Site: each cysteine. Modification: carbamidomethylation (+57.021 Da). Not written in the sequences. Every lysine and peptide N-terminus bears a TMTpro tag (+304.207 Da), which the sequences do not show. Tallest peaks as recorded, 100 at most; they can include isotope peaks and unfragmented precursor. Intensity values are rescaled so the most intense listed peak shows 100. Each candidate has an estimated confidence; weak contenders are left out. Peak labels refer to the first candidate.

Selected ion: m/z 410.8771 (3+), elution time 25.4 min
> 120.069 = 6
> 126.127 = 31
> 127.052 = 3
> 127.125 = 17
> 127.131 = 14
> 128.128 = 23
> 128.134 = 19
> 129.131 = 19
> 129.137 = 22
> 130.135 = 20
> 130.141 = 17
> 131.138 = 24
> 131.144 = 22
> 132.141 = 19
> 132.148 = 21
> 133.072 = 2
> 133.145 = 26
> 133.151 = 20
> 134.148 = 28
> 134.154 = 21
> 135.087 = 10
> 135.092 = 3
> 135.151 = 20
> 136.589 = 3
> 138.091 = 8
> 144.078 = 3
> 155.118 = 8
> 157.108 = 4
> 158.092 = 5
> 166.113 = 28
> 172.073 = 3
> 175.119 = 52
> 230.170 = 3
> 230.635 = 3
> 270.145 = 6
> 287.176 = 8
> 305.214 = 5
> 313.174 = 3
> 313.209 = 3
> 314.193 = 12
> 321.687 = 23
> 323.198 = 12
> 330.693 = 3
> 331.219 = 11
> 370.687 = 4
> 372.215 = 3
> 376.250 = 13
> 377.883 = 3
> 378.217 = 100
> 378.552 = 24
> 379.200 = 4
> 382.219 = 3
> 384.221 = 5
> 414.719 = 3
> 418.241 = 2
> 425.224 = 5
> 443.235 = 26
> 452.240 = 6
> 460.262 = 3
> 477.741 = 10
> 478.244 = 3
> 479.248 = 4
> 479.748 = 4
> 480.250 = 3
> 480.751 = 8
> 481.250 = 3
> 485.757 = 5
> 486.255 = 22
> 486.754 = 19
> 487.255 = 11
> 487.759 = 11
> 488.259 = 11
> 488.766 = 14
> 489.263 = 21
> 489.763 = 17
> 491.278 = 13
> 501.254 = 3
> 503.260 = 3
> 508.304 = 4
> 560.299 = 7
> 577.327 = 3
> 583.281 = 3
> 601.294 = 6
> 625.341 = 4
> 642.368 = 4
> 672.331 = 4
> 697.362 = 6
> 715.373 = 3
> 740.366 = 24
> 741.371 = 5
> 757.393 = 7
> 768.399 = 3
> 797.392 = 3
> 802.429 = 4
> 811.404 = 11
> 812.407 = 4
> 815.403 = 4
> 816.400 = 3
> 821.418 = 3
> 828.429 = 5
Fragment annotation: 378.217 = precursor-H3PO4+++ | 175.119 = y1 | 126.127 = tag reporter | 134.148 = tag reporter | 166.113 = y2++ | 133.145 = tag reporter | 443.235 = y3-NH3 | 131.138 = tag reporter | 378.552 = precursor-H3PO4+++ isotope | 128.128 = tag reporter | 321.687 = y5-H3PO4++ | 129.137 = tag reporter | 131.144 = tag reporter | 134.154 = tag reporter | 132.148 = tag reporter | 130.135 = tag reporter | 135.151 = tag reporter | 133.151 = tag reporter | 132.141 = tag reporter | 129.131 = tag reporter | 128.134 = tag reporter | 130.141 = tag reporter | 127.125 = tag reporter | 127.131 = tag reporter | 376.250 = b1 | 491.278 = b2 | 314.193 = y2-NH3 | 331.219 = y2 | 287.176 = y4++ | 560.299 = b3-H3PO4 | 757.393 = y6-H3PO4 | 305.214 = intact tag | 158.092 = y1-NH3 | 802.429 = b5-H3PO4 | 157.108 = y1-H2O | 379.200 = y6-H3PO4++ | 642.368 = y5-H3PO4 | 230.635 = y3++ | 313.209 = y2-H2O | 460.262 = y3
Proposed peptides:
* ADS(+79.97)IERR | 99%
Monoisotopic mass: 1229.6090 Da
Explained intensity: 66%
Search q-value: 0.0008
Species: Homo sapiens

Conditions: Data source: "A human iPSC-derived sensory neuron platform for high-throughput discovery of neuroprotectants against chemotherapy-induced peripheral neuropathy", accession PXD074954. Taxon: Homo sapiens. Recorded for this sample: run type: fraction series; extract: Fe-NTA phosphopeptide enrichment; fraction: 17. Protease used: trypsin. The measurements used Orbitrap Ascend as the mass spectrometer and HCD for fragmentation.